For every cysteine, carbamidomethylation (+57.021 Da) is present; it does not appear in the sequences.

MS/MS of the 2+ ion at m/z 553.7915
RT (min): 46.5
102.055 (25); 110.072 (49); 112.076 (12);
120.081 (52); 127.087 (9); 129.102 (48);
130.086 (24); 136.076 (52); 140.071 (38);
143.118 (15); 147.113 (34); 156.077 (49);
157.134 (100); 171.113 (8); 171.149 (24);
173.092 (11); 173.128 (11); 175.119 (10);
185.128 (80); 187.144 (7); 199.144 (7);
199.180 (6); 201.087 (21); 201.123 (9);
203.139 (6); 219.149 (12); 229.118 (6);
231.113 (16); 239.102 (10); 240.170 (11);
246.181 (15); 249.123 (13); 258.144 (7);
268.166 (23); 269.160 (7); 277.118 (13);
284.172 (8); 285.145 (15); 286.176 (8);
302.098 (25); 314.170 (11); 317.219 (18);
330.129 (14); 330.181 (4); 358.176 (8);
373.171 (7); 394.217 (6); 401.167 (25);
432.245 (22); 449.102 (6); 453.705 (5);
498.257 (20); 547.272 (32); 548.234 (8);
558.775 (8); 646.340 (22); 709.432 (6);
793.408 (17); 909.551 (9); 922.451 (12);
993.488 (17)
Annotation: a(2) (157.134), b(2) (185.128), imm F (120.081), y(1)-H2O (129.102), y(1) (147.113), y(5) (547.272), VDDA internal (401.167), imm E (102.055), DDA internal (302.098), y(1)-NH3 (130.086), y(6) (646.340), y(4) (432.245), y(3) (317.219), y(7) (793.408), y(9) (993.488), y(2) (246.181), VDD internal (330.129), y(8) (922.451), b(3) (314.170), a(3) (286.176)
Putative peptide: LAEFVDDAVK [secure]
Mods: none; Elemental formula: C50H79N11O17; Calculated mass: 1105.5655 Da; Explained intensity: 51%; From protein: Apolipoprotein B (APOB, A0A3Q2HRX3); Location: 2387-2396; Taxon: Equus caballus

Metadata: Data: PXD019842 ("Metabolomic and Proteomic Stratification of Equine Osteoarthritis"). Sample species: Equus caballus. Experimental condition: material: synovial fluid; extract: ProteoMiner depleted. Enzymatic digestion was performed using trypsin. Instrument for these spectra: Q Exactive.